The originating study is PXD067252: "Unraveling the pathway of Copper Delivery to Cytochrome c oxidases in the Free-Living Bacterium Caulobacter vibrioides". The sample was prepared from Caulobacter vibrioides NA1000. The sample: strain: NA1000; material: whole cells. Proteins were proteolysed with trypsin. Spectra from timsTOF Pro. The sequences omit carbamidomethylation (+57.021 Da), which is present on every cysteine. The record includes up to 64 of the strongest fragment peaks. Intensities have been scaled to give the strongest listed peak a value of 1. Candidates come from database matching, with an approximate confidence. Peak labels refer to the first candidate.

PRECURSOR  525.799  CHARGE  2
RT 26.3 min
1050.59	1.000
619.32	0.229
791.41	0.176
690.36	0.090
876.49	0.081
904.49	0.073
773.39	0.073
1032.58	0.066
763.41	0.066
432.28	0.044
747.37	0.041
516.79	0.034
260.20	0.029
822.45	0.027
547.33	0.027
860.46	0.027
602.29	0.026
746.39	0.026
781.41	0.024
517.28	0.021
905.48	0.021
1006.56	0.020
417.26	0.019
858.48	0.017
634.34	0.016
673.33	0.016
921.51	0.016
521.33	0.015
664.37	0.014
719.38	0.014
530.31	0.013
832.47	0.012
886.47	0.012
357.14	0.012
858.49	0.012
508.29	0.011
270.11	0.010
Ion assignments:
- y2, 260.20
- b3, 417.26
- y4, 432.28
- prec-18(2+), 516.79
- b5-17, 602.29
- b5, 619.32
- y6, 634.34
- b6-17, 673.33
- b6, 690.36
- y7-18, 763.41
- b7-18, 773.39
- y7, 781.41
- b7, 791.41
- y8-18, 876.49
- b8-18, 886.47
- b8, 904.49
- prec, 1050.59
Ranking: {"RLFSDATLK": 0.99}
PTMs: none; Molecular formula: C47H79N13O14; Explained intensity: 83%; Bond coverage: 6 of 8; Protein match: Polar localization protein TipN (tipN, A0A0H3C899); Measured neutral mass: 1049.583 Da; Stretches of unproven order: R1-L2, S4-D5